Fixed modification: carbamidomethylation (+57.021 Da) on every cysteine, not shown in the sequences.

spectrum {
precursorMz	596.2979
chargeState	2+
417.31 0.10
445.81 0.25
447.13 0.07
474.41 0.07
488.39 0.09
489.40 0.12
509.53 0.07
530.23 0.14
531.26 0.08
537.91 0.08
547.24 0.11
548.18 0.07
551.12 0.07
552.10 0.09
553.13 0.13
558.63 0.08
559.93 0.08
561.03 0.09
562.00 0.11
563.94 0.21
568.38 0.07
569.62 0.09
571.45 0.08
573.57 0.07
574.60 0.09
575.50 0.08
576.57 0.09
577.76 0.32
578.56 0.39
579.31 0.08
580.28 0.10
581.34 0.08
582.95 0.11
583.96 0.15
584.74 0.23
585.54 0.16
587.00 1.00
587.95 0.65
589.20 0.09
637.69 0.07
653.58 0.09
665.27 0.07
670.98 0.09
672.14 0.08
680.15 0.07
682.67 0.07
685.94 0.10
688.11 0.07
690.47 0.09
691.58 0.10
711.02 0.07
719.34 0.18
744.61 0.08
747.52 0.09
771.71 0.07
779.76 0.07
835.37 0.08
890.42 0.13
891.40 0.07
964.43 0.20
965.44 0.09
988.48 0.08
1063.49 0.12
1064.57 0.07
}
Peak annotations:
y7	835.37
y8 +E	964.43
y9 +V	1063.49
b8	988.48
parent-H2O^2	587.00
y8 iso1	965.44
y9 iso1	1064.57
Peptide matches:
1. KVEEEMLEGK - 80%

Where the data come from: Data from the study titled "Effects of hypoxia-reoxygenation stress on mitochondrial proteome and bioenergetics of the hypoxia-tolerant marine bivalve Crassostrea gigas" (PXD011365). The sample was prepared from Magallana gigas. Sample conditions: material: gill mitochondria; extract: phosphoprotein-enriched mitochondrial proteins. The protease used was trypsin. Low-resolution MS/MS; allow 0.5 m/z on fragment masses.